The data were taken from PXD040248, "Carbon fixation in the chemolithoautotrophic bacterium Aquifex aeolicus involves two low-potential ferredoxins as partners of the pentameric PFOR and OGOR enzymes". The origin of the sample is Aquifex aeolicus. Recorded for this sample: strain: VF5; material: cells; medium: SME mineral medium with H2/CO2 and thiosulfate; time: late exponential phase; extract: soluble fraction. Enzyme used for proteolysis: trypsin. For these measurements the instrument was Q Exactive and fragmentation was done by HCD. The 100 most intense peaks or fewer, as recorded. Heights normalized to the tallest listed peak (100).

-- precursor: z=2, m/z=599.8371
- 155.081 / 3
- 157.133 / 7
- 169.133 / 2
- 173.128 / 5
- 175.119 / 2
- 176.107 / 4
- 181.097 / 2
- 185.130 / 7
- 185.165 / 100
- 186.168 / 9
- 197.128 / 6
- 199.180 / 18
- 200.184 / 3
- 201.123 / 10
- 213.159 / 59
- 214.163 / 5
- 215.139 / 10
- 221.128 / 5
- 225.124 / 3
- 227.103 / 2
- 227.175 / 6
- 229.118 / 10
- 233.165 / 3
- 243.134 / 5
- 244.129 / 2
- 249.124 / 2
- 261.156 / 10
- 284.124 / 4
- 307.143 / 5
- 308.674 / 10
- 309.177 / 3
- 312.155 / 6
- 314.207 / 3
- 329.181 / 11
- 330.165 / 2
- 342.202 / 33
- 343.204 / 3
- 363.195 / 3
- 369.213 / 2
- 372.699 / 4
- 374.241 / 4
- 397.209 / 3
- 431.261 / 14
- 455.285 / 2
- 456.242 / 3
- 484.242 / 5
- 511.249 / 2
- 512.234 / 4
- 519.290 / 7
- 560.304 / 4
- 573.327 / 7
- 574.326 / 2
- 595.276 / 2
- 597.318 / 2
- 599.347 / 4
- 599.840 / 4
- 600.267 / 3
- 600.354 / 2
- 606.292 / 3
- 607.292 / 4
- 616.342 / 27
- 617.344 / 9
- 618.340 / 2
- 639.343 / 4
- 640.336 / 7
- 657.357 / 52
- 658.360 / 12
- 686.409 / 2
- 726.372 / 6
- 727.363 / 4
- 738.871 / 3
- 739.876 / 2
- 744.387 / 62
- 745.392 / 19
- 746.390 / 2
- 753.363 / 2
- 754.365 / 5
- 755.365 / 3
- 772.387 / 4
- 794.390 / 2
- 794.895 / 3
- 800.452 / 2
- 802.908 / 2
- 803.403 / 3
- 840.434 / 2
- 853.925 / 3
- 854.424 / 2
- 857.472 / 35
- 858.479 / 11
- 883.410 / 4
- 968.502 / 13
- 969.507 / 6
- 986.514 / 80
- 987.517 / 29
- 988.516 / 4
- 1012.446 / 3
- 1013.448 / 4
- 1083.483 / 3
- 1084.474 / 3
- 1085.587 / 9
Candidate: LVEISPEGLNK, probability 99%
Mods: none
Elemental formula: C53H91N13O18
Calculated mass: 1197.6605 Da
Mass error: -0.7 ppm
Intensity explained: 74%
Backbone bonds with an ion: 9 of 10
Residues whose order the peaks leave open: N10-K11
Peak identities: 261.156 y2 +NK, 374.241 y3 +L, 431.261 y4 +G, 560.304 y5 +E, 657.357 y6 +P, 329.181 y6^2, 744.387 y7 +S, 372.699 y7^2, 857.472 y8 +I, 986.514 y9 +E, 1085.587 y10 +V, 213.159 b2 +LV, 342.202 b3 +E, 455.285 b4 +I, 244.129 y2-NH3, 639.343 y6-H2O, 640.336 y6-NH3, 726.372 y7-H2O, 727.363 y7-NH3, 968.502 y9-H2O, 185.165 a2, 314.207 a3, 599.840 precursor^2, 173.128 int(IS-CO), 201.123 int(IS), 215.139 int(EI-CO), 225.124 int(EI-H2O), 227.103 int(PE), 229.118 int(VE), 243.134 int(EI), 284.124 int(PEG), 312.155 int(EIS-H2O), 330.165 int(EIS), 397.209 int(PEGL), 511.249 int(PEGLN), 186.168 a2+i, 214.163 b2+i, 343.204 b3+i, 658.360 y6+i, 745.392 y7+i, 746.390 y7+2i, 858.479 y8+i, 969.507 y9-H2O+i, 987.517 y9+i, 988.516 y9+2i